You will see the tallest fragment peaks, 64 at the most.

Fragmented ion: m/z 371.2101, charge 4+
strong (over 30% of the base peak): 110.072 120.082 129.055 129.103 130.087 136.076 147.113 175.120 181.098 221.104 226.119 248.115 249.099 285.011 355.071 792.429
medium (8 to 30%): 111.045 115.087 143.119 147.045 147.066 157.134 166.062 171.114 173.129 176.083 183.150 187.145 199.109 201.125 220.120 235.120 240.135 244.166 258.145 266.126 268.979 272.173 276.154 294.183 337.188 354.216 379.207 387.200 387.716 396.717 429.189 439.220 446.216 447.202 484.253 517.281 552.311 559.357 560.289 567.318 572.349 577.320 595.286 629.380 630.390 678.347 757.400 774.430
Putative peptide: IQHPTLPQKYEK [very high]
Formula: C68H108N18O19
Monoisotopic mass: 1480.8038 Da
Intensity explained: 32%
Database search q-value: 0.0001
Source protein: Hypothetical (Monoheme) protein (KsCSTR_07900, Q1PZE7)
Residues: 122-133
Neutral mass: 1480.811 Da
Peak labels: {"147.113": "y1 +K", "276.154": "y2 +E", "439.220": "y3 +Y", "567.318": "y4 +K", "792.429": "y6 +PQ", "396.717": "y6^2", "552.311": "y9^2 +PTL", "379.207": "b3 +IQH", "129.103": "y1-H2O", "130.087": "y1-NH3", "258.145": "y2-H2O", "678.347": "y5-NH3", "387.716": "y6-H2O^2", "560.289": "b5-NH3", "337.188": "b6-NH3^2", "354.216": "PQK internal", "517.281": "PQKY internal", "110.072": "imm H", "136.076": "imm Y"}

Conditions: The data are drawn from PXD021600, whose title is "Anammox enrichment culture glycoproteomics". The study's record names Candidatus Kuenenia stuttgartensis and Candidatus Brocadia sapporoensis. Sample details: material: enrichment culture biomass. Proteins were subjected to digestion with trypsin. The measurements used Q Exactive as the mass spectrometer and HCD for fragmentation.